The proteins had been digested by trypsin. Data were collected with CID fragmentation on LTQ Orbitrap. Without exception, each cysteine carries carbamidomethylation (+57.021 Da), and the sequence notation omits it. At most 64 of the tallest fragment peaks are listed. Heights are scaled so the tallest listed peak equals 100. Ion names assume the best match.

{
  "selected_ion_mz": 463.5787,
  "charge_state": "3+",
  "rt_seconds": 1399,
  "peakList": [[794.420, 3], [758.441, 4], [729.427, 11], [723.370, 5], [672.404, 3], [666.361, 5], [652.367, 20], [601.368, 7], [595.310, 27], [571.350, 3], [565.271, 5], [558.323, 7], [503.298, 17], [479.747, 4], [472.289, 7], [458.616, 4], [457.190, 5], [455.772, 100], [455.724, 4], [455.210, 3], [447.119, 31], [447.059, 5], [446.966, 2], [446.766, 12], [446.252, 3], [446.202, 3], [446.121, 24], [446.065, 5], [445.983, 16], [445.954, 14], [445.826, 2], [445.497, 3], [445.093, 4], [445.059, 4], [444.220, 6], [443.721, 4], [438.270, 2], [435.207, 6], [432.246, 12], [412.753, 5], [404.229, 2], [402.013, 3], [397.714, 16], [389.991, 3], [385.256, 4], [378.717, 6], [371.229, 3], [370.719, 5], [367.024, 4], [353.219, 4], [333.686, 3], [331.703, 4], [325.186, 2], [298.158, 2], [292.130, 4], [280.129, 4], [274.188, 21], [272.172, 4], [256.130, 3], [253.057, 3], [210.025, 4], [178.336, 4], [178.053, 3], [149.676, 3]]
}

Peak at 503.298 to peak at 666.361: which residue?
With a residue mass of 163.063, tyrosine (Y) matches the gap of 163.063.

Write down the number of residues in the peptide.
A total of 12 residues.

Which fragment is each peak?
432.246: y4+; 595.310: y5+ +Y; 298.158: y5++; 723.370: y6+ +Q; 443.721: y7++ +Y; 404.229: b4+; 503.298: b5+ +V; 666.361: b6+ +Y; 333.686: b6++; 794.420: b7+ +Q; 397.714: b7++; 565.271: b10++ +YGD; 435.207: y7-NH3++

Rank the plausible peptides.
KFGAVYQYGDIK (almost certain)

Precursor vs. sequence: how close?
Taking 463.5785 as the calculated m/z, the error equals +0.5 ppm.

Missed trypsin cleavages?
Uncut after K1; total 1.

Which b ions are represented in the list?
b4, b5, b6, b7 and b10.